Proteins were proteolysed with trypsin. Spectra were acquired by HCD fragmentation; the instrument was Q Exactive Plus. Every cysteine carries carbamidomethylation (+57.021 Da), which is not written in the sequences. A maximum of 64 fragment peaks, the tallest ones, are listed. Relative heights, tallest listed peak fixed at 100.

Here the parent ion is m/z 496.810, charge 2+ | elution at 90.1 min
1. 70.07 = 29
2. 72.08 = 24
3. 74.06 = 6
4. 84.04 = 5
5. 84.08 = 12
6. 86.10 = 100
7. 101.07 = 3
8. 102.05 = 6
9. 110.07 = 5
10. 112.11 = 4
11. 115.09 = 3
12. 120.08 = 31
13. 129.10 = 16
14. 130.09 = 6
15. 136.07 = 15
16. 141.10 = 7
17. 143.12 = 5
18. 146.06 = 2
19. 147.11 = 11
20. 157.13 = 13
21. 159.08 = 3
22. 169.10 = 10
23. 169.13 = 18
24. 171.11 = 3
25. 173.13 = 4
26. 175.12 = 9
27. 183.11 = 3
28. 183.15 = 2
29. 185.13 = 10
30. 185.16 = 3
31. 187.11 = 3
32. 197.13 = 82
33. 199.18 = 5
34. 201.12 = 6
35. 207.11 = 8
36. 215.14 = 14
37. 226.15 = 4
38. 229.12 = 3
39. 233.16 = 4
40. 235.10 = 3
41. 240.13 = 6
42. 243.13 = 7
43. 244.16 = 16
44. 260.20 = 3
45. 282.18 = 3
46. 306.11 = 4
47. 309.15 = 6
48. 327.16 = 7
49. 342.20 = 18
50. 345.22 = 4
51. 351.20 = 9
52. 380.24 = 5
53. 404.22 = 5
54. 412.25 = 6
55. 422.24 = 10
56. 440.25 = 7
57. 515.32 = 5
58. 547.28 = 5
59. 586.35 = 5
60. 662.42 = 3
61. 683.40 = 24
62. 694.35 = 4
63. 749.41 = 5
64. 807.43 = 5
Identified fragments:
mz,ion
147.11,y1
244.16,y2
515.32,y5
586.35,y6
683.40,y7
342.20,y7++
197.13,b2
129.10,y1-H2O
130.09,y1-NH3
226.15,y2-H2O
112.11,a1
169.13,a2
141.10,PA-CO internal
143.12,GI-CO internal
159.08,AS internal
169.10,PA internal
171.11,GI internal
173.13,SL-CO internal
183.11,SL-H2O internal
201.12,SL internal
240.13,PAA internal
282.18,IPA internal
327.16,PAAS internal
440.25,PAASL internal
70.07,Imm-P
84.08,Imm-K-NH3
86.10,Imm-L/I
Sequence: (+26.02)-IGIPAASLPK
Chance of being right: 80%